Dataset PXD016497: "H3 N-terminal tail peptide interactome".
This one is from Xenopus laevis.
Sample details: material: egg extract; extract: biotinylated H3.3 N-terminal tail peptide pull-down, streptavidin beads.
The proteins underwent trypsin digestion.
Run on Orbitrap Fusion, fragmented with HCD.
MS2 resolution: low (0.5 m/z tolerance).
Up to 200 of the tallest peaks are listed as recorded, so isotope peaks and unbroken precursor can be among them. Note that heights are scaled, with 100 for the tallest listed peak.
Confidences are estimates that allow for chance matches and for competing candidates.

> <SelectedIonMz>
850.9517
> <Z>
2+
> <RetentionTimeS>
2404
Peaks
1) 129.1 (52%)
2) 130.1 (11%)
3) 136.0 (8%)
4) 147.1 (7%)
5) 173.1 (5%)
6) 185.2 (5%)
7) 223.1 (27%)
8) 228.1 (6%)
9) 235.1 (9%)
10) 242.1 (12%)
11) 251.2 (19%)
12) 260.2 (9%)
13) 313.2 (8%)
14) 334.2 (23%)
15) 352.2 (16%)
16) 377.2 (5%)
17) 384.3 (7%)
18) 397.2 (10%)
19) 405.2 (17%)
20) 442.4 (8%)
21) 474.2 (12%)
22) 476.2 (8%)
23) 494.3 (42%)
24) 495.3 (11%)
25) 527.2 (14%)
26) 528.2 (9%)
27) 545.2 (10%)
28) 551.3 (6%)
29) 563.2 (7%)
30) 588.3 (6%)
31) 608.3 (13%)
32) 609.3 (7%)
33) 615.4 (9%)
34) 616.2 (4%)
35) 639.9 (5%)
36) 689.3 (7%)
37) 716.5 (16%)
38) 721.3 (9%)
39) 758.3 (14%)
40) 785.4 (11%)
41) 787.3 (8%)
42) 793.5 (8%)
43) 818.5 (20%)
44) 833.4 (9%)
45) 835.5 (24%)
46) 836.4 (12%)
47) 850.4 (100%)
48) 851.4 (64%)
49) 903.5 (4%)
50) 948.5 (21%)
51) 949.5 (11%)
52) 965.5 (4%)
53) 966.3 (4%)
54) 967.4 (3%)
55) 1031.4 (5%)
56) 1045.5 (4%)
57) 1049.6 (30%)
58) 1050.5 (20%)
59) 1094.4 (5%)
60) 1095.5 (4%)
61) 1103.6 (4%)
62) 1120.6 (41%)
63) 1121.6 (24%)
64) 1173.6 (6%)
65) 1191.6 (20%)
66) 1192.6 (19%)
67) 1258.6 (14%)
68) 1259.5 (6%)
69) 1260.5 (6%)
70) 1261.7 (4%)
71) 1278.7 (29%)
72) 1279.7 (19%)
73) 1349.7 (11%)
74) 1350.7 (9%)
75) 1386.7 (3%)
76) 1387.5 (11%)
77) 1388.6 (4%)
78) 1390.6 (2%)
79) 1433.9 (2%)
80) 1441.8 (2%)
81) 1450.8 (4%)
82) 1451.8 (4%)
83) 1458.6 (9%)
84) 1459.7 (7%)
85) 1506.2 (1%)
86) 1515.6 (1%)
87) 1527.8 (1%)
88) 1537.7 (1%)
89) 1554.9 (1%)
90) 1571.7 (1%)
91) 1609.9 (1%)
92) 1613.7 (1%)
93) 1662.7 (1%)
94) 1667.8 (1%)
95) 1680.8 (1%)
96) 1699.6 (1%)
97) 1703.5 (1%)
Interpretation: SYTASAATLNINPHLK (very strong, 99%)
Elemental formula: C75H121N21O24
Calculated monoisotopic mass: 1699.8893 Da
Mass error: -0.3 ppm
Matched intensity: 55%
Observed mass: 1699.889 Da
Marked peaks:
* 129.1 = y1-H2O
* 494.3 = y4
* 1120.6 = y10
* 1049.6 = y9
* 1278.7 = y12
* 223.1 = a2
* 835.5 = y7
* 1121.6 = y10 isotope
* 334.2 = b3-H2O
* 948.5 = y8
* 1050.5 = y9 isotope
* 1191.6 = y11
* 1279.7 = y12 isotope
* 1192.6 = y11 isotope
* 251.2 = b2
* 405.2 = b4-H2O
* 352.2 = b3
* 608.3 = y5
* 242.1 = y2-H2O
* 836.4 = y7 isotope
* 495.3 = y4 isotope
* 1349.7 = y13
* 949.5 = y8 isotope
* 397.2 = y3
* 1350.7 = y13 isotope
* 260.2 = y2
* 721.3 = y6
* 136.0 = Y immonium
* 147.1 = y1
* 609.3 = y5 isotope
* 563.2 = b6-H2O
* 1173.6 = y11-H2O
* 639.9 = y12^2
* 1450.8 = y14
* 1451.8 = y14 isotope
* 1103.6 = y10-NH3
* 1433.9 = y14-NH3
* 1441.8 = b14
* 1537.7 = b15-NH3
* 1554.9 = b15